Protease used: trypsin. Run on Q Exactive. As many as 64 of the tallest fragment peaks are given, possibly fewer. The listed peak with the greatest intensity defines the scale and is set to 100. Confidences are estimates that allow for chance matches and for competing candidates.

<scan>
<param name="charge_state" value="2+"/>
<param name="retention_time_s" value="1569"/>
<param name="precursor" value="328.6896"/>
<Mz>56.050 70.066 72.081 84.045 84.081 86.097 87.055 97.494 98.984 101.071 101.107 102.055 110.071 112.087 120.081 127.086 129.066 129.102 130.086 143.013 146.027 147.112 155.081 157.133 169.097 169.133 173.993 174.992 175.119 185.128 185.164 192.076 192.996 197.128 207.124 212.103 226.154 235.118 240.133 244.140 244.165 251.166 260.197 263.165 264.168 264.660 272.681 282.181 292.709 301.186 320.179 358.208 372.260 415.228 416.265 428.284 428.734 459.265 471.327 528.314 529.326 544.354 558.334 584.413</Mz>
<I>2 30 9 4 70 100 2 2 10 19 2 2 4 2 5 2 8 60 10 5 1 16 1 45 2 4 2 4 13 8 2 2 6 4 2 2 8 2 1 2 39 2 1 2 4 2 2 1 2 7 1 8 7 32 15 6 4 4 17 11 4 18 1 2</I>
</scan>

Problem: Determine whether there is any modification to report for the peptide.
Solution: None to report.

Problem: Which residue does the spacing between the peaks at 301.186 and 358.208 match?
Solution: Peak-to-peak difference 57.022; matches glycine (G), residue mass 57.021.

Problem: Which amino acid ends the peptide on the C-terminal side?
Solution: Lysine (K)

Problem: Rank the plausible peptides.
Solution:
- GALGGPGK 95%
- GALGGGPK 5%
Two adjacent residues could be the other way round.

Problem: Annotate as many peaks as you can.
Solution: immonium L/I (86.097); immonium K-NH3 (84.081); y1-H2O (129.102); y5 (415.228); immonium P (70.066); a2 (101.071); y1 (147.112); y6 (528.314); y1-NH3 (130.086); y4 (358.208); b2 (129.066); y3 (301.186); y6++ (264.660); internal GGP (212.103); immonium K (101.107); prec-NH3++ (320.179)

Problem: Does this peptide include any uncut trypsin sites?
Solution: There are none.